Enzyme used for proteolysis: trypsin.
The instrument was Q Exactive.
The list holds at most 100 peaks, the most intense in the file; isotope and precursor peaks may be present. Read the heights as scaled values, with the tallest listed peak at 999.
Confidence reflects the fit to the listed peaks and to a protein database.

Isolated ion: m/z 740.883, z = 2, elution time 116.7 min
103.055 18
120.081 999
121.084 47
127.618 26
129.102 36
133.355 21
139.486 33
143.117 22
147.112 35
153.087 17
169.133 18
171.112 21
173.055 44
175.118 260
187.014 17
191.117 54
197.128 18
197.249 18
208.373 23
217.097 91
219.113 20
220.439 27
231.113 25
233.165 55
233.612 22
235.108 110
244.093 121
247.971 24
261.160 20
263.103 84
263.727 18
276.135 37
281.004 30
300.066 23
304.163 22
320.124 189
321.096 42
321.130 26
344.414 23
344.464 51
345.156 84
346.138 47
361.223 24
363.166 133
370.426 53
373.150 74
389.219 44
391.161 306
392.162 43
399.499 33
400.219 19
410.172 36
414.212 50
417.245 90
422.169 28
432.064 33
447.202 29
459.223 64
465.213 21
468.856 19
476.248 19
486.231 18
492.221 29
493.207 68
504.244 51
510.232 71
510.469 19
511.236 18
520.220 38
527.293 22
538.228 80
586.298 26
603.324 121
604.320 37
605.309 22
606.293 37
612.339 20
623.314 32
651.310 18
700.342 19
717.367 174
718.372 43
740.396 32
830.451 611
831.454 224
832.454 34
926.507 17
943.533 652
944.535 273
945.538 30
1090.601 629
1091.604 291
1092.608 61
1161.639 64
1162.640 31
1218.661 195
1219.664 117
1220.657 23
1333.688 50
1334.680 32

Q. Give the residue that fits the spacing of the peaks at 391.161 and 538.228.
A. The residue mass of phenylalanine (F) is 147.068, which matches the gap of 147.067.

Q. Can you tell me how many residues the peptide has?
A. It has 12 residues.

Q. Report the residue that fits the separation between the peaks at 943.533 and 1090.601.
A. With a residue mass of 147.068, phenylalanine (F) matches the gap of 147.068.

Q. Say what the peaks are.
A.
y1+ +R: 175.118
y2+ +E: 304.163
y3+ +L: 417.245
y4+ +W: 603.324
y5+ +N: 717.367
y6+ +I: 830.451
y7+ +I: 943.533
y8+ +F: 1090.601
y9+ +A: 1161.639
y10+ +G: 1218.661
y11+ +D: 1333.688
b2+ +FD: 263.103
b3+ +G: 320.124
b4+ +A: 391.161
b5+ +F: 538.228
b6+ +I: 651.310
y3-NH3+: 400.219
y4-NH3+: 586.298
y5-NH3+: 700.342
y7-NH3+: 926.507
b4-H2O+: 373.150
b5-H2O+: 520.220
a2+: 235.108
a4+: 363.166
a5+: 510.232
a6+: 623.314
int DG: 173.055
int AF-CO: 191.117
int AF: 219.113
int FI-CO: 233.165
int DGA: 244.093
int FI: 261.160
int GAF: 276.135
int GAFI: 389.219
int INW: 414.212
int IINW: 527.293
immonium F: 120.081
immonium F iso1: 121.084
b3+ iso1: 321.130
b4+ iso1: 392.162
a5+ iso1: 511.236
y5+ iso1: 718.372
y6+ iso1: 831.454
y6+ iso2: 832.454
y7+ iso1: 944.535
y7+ iso2: 945.538
y8+ iso1: 1091.604
y8+ iso2: 1092.608
y9+ iso1: 1162.640
y10+ iso1: 1219.664
y10+ iso2: 1220.657
y11+ iso1: 1334.680

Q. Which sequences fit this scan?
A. FDGAFIINWLER
How sure: confident

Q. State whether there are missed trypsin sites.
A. No, none.

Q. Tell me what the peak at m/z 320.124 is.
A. The peak at m/z 320.124 is b3+: the first 3 residues (FDG), charge 1+.

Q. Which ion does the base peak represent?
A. For m/z 120.081, the assignment is immonium F: the immonium ion of phenylalanine.